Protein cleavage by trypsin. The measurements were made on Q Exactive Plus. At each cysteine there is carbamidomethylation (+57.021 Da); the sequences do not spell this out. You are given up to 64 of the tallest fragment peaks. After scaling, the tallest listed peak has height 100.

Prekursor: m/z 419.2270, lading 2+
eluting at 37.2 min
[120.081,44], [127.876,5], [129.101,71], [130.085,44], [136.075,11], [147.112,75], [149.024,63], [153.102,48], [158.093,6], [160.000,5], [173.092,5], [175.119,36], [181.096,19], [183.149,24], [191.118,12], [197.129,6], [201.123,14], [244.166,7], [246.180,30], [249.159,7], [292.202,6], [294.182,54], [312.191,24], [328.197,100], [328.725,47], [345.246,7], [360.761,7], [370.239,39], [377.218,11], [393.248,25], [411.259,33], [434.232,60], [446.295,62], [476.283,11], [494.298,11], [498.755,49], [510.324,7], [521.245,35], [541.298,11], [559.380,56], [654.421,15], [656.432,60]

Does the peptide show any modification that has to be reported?
Yes, it is modified: phosphorylation on T1.

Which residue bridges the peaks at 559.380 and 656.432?
The step is 97.052; proline (P) has residue mass 97.053 and matches it.

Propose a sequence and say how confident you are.
T[Phospho]PITVVK
Probability correct: 99%

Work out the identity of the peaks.
129.101 (y1-H2O), 130.085 (y1-NH3), 147.112 (y1), 181.096 (b2-H3PO4), 201.123 (int. TV), 246.180 (y2), 294.182 (b3-H3PO4), 312.191 (int. PIT), 345.246 (y3), 370.239 (precursor-H3PO4^2), 411.259 (int. PITV), 446.295 (y4), 494.298 (b5-H3PO4), 510.324 (int. PITVV), 559.380 (y5), 656.432 (y6)

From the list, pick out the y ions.
y1, y2, y3, y4, y5 and y6.

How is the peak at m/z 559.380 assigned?
The signal at m/z 559.380 is annotated y5: the last 5 residues (ITVVK), charge 1+.